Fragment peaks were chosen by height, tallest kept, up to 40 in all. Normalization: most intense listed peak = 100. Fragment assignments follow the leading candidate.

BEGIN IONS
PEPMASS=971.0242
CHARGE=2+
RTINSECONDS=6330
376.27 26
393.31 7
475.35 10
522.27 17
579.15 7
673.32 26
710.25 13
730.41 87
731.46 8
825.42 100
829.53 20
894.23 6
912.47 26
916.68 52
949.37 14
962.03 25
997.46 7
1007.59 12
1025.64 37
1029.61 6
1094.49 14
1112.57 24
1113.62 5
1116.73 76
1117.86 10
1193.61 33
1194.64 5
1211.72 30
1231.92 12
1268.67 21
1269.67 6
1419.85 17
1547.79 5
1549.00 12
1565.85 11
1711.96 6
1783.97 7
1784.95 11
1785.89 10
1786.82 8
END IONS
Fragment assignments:
- 376.27: y1+ +K(+229.16)
- 475.35: y2+ +V
- 673.32: y4+ +PT
- 730.41: y5+ +G
- 829.53: y6+ +V
- 916.68: y7+ +S
- 1029.61: y8+ +I
- 1116.73: y9+ +S
- 1231.92: y10+ +D
- 1419.85: y12+ +GM
- 1549.00: y13+ +E
- 393.31: b1+ +(+229.16)-Y
- 522.27: b2+ +E
- 579.15: b3+ +G
- 710.25: b4+ +M
- 825.42: b5+ +D
- 912.47: b6+ +S
- 1025.64: b7+ +I
- 1112.57: b8+ +S
- 1211.72: b9+ +V
- 1268.67: b10+ +G
- 1565.85: b13+ +PTV
- 894.23: b6-H2O+
- 1007.59: b7-H2O+
- 1094.49: b8-H2O+
- 1193.61: b9-H2O+
- 1547.79: b13-H2O+
- 997.46: a7+
- 962.03: prec-H2O++
- 731.46: y5+ M+1
- 1113.62: b8+ M+1
- 1117.86: y9+ M+1
- 1194.64: b9-H2O+ M+1
- 1269.67: b10+ M+1
Match: (+229.16)-YEGMDSISVGPTVK(+229.16) (confidence 99%)
Modified residues: a TMT 6/10/11-plex tag on the N-terminus and a TMT 6/10/11-plex tag on K14; Formula: C80[13C]8H143N17[15N]2O27S; Monoisotopic mass: 1940.0331 Da; Precursor mass error: +0.4 ppm; Bonds covered: 12 of 13; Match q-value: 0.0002; Protein: Aminoacyl-histidine dipeptidase (PAPYR_5756, A0ABQ8UM35); Species: Paratrimastix pyriformis; Measured neutral mass: 1940.034 Da; Residues the ladder does not order: P11-T12

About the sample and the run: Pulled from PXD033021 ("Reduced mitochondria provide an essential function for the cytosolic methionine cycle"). Species of origin: Paratrimastix pyriformis. Sample details: material: cells; tmt channels: differential centrifugation subcellular fractions (LOPIT). The digestion used trypsin. Peptides were fragmented with CID and the spectra were recorded on Orbitrap Fusion. Low-resolution MS/MS; allow 0.5 m/z on fragment masses.